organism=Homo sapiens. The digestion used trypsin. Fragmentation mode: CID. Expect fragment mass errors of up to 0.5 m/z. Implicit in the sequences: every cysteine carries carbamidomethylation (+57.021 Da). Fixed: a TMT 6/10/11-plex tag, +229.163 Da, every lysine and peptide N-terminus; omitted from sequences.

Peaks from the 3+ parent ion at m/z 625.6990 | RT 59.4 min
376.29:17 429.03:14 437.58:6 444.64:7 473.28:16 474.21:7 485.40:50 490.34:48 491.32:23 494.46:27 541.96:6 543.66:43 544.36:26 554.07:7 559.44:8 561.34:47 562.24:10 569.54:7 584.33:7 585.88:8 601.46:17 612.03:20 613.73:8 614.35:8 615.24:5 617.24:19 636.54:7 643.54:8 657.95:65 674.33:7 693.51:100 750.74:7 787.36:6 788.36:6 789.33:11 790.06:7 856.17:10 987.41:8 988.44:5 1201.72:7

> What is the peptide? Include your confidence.
EVSEISIVDIANK (confidence 99%)

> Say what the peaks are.
693.51 = b11^2; 657.95 = b10^2; 485.40 = b7-H2O^2; 490.34 = y2; 561.34 = y3; 543.66 = b8^2; 494.46 = b7^2; 376.29 = y1; 601.46 = y9^2 or b9^2; 473.28 = y2-NH3; 789.33 = y5; 562.24 = y3 iso1; 987.41 = b7; 444.64 = y6^2; 787.36 = b5; 988.44 = b7 iso1

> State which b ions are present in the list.
b5, b7, b8, b10 and b11.